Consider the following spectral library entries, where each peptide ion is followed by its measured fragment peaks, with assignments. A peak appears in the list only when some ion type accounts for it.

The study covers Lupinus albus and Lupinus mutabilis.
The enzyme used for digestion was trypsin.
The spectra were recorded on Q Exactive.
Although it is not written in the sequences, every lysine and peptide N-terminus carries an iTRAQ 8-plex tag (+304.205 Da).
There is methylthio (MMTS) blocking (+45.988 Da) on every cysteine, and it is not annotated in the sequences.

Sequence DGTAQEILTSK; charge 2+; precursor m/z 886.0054
pk 451.315 100 <y1>; pk 420.240 89 <b1>; pk 877.001 71 <p-H2O(2+)>; pk 906.449 66 <b6>; pk 305.212 53 <cleaved tag>; pk 1019.533 43 <b7>
pk 1132.614 40 <b8>; pk 639.398 33 <y3>; pk 1351.762 33 <y10>; pk 777.403 32 <b5>; pk 649.347 28 <b4>; pk 538.349 26 <y2>
pk 578.309 25 <b3>; pk 477.261 14 <b2>
Confidence in the match: 99%

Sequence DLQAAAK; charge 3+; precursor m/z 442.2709
pk 420.237 100 <b1>; pk 451.317 59 <y1>; pk 533.322 46 <b2>; pk 661.379 44 <b3>; pk 522.353 41 <y2>; pk 732.417 19 <b4>
pk 593.391 17 <y3>; pk 664.428 13 <y4>; pk 305.212 12 <cleaved tag>; pk 505.327 8 <a2>; pk 633.384 5 <a3>; pk 261.681 4 <y2(2+)>
pk 803.452 4 <b5>; pk 715.390 3 <b4-NH3>; pk 704.422 3 <a4>; pk 775.459 2 <y5-NH3>; pk 643.369 2 <b3-H2O>
Confidence in the match: 99%

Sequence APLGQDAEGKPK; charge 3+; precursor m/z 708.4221
pk 376.249 100 <b1>; pk 874.508 70 <y11(2+)>; pk 548.370 64 <y2>; pk 305.211 29 <cleaved tag>; pk 788.450 21 <b10(2+)>; pk 619.387 19 <y6(2+)>
pk 451.317 18 <y1>; pk 702.413 11 <p-H2O(3+)>; pk 886.485 9 <b6>; pk 769.438 9 <y9(2+)>; pk 519.346 8 <y4(2+)>; pk 274.688 4 <y2(2+)>
Confidence in the match: 98%